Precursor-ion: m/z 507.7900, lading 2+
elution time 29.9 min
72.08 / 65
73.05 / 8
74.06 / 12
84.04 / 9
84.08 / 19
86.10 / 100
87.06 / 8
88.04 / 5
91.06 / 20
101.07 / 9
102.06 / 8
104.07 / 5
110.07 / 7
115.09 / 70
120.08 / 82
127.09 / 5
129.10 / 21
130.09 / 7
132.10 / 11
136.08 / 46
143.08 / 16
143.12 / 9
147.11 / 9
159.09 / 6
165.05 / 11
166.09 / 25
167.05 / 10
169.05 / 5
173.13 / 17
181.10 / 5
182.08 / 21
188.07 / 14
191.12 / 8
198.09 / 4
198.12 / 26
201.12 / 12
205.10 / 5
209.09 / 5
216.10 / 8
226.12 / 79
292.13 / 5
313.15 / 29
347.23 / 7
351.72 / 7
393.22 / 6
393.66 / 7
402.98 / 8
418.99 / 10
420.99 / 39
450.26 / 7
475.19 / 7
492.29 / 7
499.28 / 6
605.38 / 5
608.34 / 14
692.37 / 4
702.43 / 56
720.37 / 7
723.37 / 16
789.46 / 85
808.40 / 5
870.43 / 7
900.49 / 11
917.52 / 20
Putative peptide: PQSPIVRAF
Confidence in the match: firm
Mods: none | Elemental formula: C47H75N13O12 | Error: -0.4 ppm | Cleavages seen: 7 of 8 | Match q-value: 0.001 | From protein: Glycosylated lysosomal membrane protein (GLMP, Q8WWB7) | Species: Homo sapiens | Neutral mass: 1013.565 Da | Residues whose order the peaks leave open: R7-A8
Labelled peaks: 86.10 [imm. L/I], 789.46 [y7], 120.08 [imm. F], 226.12 [b2], 72.08 [imm. V], 702.43 [y6], 313.15 [b3], 198.12 [a2], 166.09 [y1], 917.52 [y8], 900.49 [y8-NH3], 101.07 [imm. Q], 84.04 [imm. Q-NH3], 216.10 [int QS], 351.72 [y6 2+], 492.29 [y4], 450.26 [y8-H2O 2+], 499.28 [precursor-NH3 2+], 393.22 [y3], 209.09 [b2-NH3], 605.38 [y5], 198.09 [int QS-H2O]

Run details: Derived from Homo sapiens. Sample details: material: kidney tumour tissue; clinical group: renal cell carcinoma; extract: HLA class I immunopeptides (W6/32 immunoprecipitation); fraction: 3. Prep note: protease digestion skipped. MS/MS acquired on Q Exactive HF.